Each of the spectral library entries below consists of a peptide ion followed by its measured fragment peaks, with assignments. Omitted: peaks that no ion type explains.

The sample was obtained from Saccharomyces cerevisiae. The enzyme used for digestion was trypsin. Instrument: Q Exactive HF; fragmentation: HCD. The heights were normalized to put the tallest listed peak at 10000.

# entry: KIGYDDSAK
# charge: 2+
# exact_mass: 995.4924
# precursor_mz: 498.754
|M/Z|height|ion|
|-----|-----|-----|
|84.082|10000|imm. K-NH3|
|86.097|1478|imm. L/I|
|101.108|819|a1|
|129.103|8555|y1-H2O|
|130.087|1232|y1-NH3|
|136.076|827|imm. Y|
|147.113|1359|y1|
|214.192|462|a2|
|218.150|572|y2|
|224.177|422|b2-H2O|
|242.186|388|b2|
|305.181|1343|y3|
|420.210|753|y4|
|755.319|2991|y7|
|868.403|1293|y8|
Conf.: 0.99

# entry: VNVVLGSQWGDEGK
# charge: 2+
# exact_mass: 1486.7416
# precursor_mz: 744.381
|M/Z|height|ion|
|-----|-----|-----|
|129.103|3486|y1-H2O|
|130.086|1904|y1-NH3|
|147.113|2559|y1|
|185.164|1199|internal-VL-CO|
|186.124|915|a2|
|197.092|1096|b2-NH3|
|204.134|780|y2|
|213.159|933|internal-VL|
|214.119|10000|b2|
|313.188|6089|b3|
|333.176|1055|y3|
|505.224|1323|y5|
|691.304|1473|y6|
|963.414|2693|y9|
|1076.500|2559|y10|
|1175.562|1216|y11|
Conf.: 0.99

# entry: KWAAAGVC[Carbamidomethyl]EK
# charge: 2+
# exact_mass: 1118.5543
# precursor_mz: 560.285
|M/Z|height|ion|
|-----|-----|-----|
|84.045|922|imm. E-H2O|
|84.081|10000|imm. K-NH3|
|101.108|1129|a1|
|102.056|584|imm. E|
|129.103|8760|y1-H2O|
|130.087|821|y1-NH3|
|133.043|764|imm. C(cam)|
|147.113|1414|y1|
|159.092|2417|imm. W|
|228.136|367|internal-AGV|
|258.147|517|y2-H2O|
|271.141|624|internal-AAAG|
|298.154|949|b2-NH3|
|299.172|316|internal-AAGV|
|359.170|786|y7-NH3²⁺|
|419.162|435|y3-NH3|
|436.188|2683|y3|
|535.255|345|y4|
|592.275|1273|y5|
|663.312|1440|y6|
|734.351|1229|y7|
|805.387|2566|y8|
|991.463|952|y9|
Conf.: 0.99

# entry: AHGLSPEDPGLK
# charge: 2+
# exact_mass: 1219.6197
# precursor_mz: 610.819
|M/Z|height|ion|
|-----|-----|-----|
|86.097|1382|imm. L/I|
|110.072|2496|imm. H|
|127.087|279|internal-PG-CO|
|129.103|1494|y1-H2O|
|130.087|869|y1-NH3|
|147.113|1562|y1|
|155.082|2485|internal-PG|
|181.109|1958|a2|
|195.088|567|internal-HG|
|209.104|6191|b2|
|227.103|232|internal-PE|
|242.188|255|y2-H2O|
|248.115|276|b3-H2O|
|260.198|1080|y2|
|266.126|3257|b3|
|268.166|1686|internal-PGL|
|308.172|238|internal-HGL|
|317.219|1175|y3|
|342.130|1581|internal-PED|
|351.213|598|a4|
|379.209|634|b4|
|395.204|262|internal-HGLS|
|396.262|403|y4-H2O|
|414.272|10000|y4|
|429.162|661|internal-SPED|
|448.233|509|b5-H2O|
|466.243|723|b5|
|529.297|234|y5|
|755.397|779|y7|
|807.372|326|b8|
|842.430|443|y8|
|1012.530|662|y10|
Conf.: 0.99